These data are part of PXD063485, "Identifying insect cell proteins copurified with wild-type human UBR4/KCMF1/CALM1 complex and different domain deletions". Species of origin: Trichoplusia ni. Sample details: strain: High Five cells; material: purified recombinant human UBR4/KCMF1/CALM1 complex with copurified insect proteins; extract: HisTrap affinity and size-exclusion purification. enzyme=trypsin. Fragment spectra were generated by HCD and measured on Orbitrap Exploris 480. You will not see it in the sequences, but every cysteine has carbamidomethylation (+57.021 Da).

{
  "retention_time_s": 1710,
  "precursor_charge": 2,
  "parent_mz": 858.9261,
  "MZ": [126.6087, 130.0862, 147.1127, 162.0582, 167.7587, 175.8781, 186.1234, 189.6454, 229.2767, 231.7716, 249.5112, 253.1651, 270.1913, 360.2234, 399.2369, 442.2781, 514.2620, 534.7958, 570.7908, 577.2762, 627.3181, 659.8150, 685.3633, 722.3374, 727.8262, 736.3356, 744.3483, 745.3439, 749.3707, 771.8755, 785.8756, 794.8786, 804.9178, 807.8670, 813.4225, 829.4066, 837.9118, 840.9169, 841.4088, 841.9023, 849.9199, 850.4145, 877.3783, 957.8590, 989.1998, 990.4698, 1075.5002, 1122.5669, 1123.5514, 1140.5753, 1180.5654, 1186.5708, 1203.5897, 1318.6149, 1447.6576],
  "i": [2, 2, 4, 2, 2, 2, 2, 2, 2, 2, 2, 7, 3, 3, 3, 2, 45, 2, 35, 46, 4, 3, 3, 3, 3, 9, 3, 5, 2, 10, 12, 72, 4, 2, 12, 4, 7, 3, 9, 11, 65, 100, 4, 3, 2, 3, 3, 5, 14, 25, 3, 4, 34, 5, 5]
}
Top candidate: LREDGRLANDGCNVK, probability 99%
Modified residues: only the fixed ones; Bond coverage: 9 of 14; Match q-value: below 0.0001; Species: Trichoplusia ni
Matched peaks: y1-NH3+ (130.0862), y1+ (147.1127), b2-NH3+ (253.1651), b2+ (270.1913), y3+ (360.2234), b3+ (399.2369), b4+ (514.2620), b10++ (570.7908), y5+ (577.2762), y12++ (659.8150), b13-NH3++ (727.8262), b13++ (736.3356), b14++ (785.8756), precursor-H2O++ (849.9199), precursor-NH3++ (850.4145), y8+ (877.3783), y9+ (990.4698), b10-H2O+ (1122.5669), b10-NH3+ (1123.5514), b10+ (1140.5753), b11-NH3+ (1180.5654), y11-NH3+ (1186.5708), y11+ (1203.5897), y12+ (1318.6149), y13+ (1447.6576)